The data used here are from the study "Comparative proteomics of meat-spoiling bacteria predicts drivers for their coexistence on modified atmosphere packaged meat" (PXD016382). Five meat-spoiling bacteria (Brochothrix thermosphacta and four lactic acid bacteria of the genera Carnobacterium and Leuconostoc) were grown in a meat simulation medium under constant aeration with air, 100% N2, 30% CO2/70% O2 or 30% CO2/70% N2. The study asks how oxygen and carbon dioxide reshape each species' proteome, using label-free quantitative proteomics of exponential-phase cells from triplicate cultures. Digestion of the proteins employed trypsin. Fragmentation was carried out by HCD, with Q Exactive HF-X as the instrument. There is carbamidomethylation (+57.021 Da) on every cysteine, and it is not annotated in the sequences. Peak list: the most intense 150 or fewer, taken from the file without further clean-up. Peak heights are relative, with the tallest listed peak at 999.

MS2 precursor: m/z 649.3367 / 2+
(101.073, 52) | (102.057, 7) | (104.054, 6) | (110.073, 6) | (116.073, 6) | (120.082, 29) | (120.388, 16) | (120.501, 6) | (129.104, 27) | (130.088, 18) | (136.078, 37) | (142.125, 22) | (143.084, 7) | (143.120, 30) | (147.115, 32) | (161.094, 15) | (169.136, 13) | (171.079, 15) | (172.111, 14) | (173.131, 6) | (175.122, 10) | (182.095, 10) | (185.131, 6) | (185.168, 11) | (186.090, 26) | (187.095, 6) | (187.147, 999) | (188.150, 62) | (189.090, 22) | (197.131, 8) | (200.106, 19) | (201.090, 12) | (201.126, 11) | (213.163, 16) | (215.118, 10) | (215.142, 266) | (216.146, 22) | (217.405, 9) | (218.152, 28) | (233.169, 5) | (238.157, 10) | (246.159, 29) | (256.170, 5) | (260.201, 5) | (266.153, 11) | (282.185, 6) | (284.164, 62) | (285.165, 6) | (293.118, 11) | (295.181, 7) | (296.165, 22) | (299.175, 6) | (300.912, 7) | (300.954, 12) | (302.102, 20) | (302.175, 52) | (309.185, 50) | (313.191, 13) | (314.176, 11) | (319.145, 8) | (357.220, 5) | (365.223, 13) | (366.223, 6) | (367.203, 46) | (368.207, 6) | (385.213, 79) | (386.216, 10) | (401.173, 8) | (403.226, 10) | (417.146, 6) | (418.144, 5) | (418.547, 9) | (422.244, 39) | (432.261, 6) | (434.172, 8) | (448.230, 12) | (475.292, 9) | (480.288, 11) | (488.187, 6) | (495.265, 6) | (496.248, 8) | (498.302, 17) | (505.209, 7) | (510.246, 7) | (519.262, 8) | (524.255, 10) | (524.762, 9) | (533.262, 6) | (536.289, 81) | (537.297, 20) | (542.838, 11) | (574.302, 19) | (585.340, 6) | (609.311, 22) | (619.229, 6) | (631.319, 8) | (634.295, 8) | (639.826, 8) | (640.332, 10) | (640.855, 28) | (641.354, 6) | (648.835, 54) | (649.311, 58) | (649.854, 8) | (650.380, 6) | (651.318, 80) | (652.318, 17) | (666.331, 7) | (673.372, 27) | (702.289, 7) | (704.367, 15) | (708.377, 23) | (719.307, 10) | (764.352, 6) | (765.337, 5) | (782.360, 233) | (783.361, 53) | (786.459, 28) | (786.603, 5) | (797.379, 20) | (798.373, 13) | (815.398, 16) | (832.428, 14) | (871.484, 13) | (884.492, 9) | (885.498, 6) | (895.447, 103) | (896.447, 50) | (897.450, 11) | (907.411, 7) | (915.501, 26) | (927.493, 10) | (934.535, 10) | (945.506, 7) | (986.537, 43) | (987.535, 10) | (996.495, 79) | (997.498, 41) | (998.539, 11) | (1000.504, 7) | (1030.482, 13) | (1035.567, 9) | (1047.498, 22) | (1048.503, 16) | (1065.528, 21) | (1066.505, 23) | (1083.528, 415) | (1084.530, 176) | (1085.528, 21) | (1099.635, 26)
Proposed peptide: TISTIMDNGFAK
Confidence: near certain, 99%
PTMs: none
Precursor mass error: +15.8 ppm
Explained intensity: 69%
Bond coverage: 10 of 11
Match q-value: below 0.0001
Observed mass: 1296.659 Da
Order not fixed by the main ion series: T1-I2
Ion assignments:
  147.115 y1
  218.152 y2
  365.223 y3
  422.244 y4
  536.289 y5
  651.318 y6
  782.360 y7
  895.447 y8
  448.230 y8²⁺
  996.495 y9
  1083.528 y10
  215.142 b2
  302.175 b3
  403.226 b4
  129.104 y1-H2O
  130.088 y1-NH3
  201.126 y2-NH3
  519.262 y5-NH3
  634.295 y6-NH3
  764.352 y7-H2O
  765.337 y7-NH3
  1066.505 y10-NH3
  533.262 y10-H2O²⁺
  197.131 b2-H2O
  284.164 b3-H2O
  385.213 b4-H2O
  498.302 b5-H2O
  187.147 a2
  640.332 precursor-H2O²⁺
  161.094 int. ST-CO
  171.079 int. ST-H2O
  189.090 int. ST
  319.145 int. NGF
  418.144 int. MDNG
  434.172 int. DNGF
  104.054 imm. M
  120.082 imm. F
  188.150 a2 13C
  216.146 b2 13C
  285.165 b3-H2O 13C
  366.223 y3 13C
  386.216 b4-H2O 13C
  537.297 y5 13C
  652.318 y6 13C
  783.361 y7 13C
  997.498 y9 13C
  1084.530 y10 13C
  1085.528 y10 13C2
Likely also present: DGEVVMFENTR (2+), giving y1 175.122, b3 302.102, b4 401.173, y5 666.331, y7 896.447